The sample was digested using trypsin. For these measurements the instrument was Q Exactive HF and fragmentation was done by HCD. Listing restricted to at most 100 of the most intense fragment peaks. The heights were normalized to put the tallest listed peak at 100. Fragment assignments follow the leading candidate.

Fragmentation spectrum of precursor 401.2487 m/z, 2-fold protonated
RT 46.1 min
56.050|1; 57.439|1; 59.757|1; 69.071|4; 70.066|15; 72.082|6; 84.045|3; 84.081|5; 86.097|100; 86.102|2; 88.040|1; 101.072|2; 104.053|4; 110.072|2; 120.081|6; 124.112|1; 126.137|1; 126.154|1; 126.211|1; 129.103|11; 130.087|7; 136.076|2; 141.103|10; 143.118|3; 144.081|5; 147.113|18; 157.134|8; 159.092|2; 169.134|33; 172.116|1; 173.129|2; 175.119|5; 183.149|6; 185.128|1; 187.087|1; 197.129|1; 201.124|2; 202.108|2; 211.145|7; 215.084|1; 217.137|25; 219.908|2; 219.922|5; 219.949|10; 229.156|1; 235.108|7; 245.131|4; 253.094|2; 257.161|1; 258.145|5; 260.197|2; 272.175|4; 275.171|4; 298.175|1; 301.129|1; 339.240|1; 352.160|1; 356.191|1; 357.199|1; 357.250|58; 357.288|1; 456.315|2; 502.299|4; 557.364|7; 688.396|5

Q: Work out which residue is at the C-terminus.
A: Residue: lysine (K).

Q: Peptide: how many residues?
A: Residue count: 7.

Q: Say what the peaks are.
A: y1 +K (147.113), y2 +L (260.197), y3 +P (357.250), y4 +V (456.315), y5 +T (557.364), y6 +M (688.396), b2 +IM (245.131), y1-H2O (129.103), y1-NH3 (130.087), y3-H2O (339.240), a2 (217.137), int VP-CO (169.134), int TV-CO (173.129), int PL-CO (183.149), int VP (197.129), int TV (201.124), int PL (211.145), int TVP (298.175), imm P (70.066), imm V (72.082), imm K-NH3 (84.081), imm L/I (86.097), imm M (104.053)

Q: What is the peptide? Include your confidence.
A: IMTVPLK (confidence 0.99)

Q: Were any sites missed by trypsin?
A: No site was missed.

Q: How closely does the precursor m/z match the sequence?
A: We calculate m/z 401.2488, so the error is -0.2 ppm.

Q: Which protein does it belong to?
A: LD08826p (Dmel\CG12935, Q7JW07), residues 175 to 181.

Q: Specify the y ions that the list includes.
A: y1, y2, y3, y4, y5 and y6.